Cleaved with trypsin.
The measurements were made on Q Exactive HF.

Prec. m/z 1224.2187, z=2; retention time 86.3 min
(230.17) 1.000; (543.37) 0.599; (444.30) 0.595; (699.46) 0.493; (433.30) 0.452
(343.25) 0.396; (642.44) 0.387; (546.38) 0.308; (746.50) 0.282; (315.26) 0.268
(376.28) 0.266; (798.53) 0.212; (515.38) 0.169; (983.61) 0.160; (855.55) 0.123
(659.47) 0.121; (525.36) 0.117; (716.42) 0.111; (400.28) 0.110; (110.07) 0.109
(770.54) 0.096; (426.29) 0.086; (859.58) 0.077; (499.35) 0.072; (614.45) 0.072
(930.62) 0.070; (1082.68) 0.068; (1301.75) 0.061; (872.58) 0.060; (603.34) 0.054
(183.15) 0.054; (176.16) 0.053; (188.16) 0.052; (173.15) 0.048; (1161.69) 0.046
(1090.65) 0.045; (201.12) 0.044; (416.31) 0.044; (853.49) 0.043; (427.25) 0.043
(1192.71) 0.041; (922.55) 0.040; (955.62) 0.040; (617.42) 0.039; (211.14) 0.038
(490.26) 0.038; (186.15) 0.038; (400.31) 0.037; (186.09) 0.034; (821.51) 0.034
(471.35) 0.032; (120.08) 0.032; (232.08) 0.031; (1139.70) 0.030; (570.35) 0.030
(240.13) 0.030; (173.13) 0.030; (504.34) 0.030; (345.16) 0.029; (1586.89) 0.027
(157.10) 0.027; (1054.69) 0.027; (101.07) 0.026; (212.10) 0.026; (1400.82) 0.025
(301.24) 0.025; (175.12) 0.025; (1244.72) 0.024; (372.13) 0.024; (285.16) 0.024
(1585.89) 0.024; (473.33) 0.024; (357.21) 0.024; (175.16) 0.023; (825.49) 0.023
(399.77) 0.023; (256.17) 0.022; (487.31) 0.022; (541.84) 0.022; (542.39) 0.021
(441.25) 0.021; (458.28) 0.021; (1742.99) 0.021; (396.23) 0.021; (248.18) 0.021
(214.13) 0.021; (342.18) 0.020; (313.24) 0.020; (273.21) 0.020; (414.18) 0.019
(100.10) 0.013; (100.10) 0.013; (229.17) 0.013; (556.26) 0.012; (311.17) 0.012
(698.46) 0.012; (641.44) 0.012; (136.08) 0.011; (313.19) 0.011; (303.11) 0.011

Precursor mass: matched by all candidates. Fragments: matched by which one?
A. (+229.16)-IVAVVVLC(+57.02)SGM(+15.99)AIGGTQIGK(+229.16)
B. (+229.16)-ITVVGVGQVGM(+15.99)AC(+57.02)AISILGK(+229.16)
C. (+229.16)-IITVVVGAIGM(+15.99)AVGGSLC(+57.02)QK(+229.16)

Result: B, (+229.16)-ITVVGVGQVGM(+15.99)AC(+57.02)AISILGK(+229.16). Matched fragment ions of the b and y series: 4 for A, 19 for B and 3 for C.

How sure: secure, 99%
Identified fragments:
| m/z | ion |
|---|---|
| 101.07 | Q immonium |
| 157.10 | int(VG) |
| 173.13 | int(TV-CO) |
| 186.09 | int(GQ) |
| 201.12 | int(TV) |
| 230.17 | intact tag |
| 232.08 | int(AC(+57.02)) |
| 256.17 | int(VVG) |
| 285.16 | int(VGQ) |
| 303.11 | int(AC(+57.02)A) |
| 313.19 | int(VGVG) |
| 315.26 | a1 |
| 342.18 | int(GVGQ) |
| 343.25 | b1 |
| 345.16 | int(C(+57.02)AI) |
| 357.21 | int(TVVG) |
| 376.28 | y1 |
| 416.31 | a2 |
| 426.29 | b2-H2O |
| 433.30 | y2 |
| 444.30 | b2 |
| 515.38 | a3 |
| 525.36 | b3-H2O |
| 543.37 | b3 |
| 546.38 | y3 |
| 614.45 | a4 |
| 642.44 | b4 |
| 659.47 | y4 |
| 699.46 | b5 |
| 746.50 | y5 |
| 770.54 | a6 |
| 798.53 | b6 |
| 855.55 | b7 |
| 859.58 | y6 |
| 930.62 | y7 |
| 955.62 | a8 |
| 983.61 | b8 |
| 1054.69 | a9 |
| 1082.68 | b9 |
| 1090.65 | y8 |
| 1139.70 | b10 |
| 1161.69 | y9 |
| 1244.72 | y10-CH4SO |
| 1301.75 | y11-CH4SO |
| 1400.82 | y12-CH4SO |
| 1585.89 | y14-CH4SO |
| 1586.89 | y14-CH4SO 13C |